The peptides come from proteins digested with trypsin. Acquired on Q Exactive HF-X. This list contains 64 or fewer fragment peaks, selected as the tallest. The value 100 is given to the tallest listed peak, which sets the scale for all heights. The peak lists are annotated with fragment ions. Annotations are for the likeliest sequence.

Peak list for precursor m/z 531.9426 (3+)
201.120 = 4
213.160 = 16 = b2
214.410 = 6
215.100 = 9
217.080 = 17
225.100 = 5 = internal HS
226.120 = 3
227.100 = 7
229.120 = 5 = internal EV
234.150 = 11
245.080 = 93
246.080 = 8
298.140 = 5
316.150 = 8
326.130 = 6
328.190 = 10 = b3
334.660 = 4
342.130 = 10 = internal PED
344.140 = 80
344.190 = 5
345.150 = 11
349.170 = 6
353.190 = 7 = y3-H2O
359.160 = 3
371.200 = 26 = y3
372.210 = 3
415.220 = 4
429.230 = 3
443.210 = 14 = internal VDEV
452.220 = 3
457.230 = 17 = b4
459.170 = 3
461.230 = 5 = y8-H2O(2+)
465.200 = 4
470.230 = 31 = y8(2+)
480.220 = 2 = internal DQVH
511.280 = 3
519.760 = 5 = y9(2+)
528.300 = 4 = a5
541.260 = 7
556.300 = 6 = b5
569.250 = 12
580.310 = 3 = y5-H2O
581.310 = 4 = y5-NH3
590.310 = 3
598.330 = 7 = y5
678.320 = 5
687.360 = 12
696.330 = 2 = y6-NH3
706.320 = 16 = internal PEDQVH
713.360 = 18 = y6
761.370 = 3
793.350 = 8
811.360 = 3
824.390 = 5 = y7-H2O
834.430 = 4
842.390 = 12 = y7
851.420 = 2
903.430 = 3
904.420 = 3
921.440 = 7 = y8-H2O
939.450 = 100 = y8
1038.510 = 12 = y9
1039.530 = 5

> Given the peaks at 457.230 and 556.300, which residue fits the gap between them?
The two peaks differ by 99.070; this matches valine (V), residue mass 99.068.

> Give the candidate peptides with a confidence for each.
{"LVDEVVPEDQVHSK": 0.99}

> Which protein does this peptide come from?
Enoyl-CoA delta isomerase 1, mitochondrial (Eci1, P23965), residues 209 to 222.

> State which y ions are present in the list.
y3, y5, y6, y7, y8 and y9.

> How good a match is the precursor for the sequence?
Computed m/z 531.9421, giving +0.9 ppm error.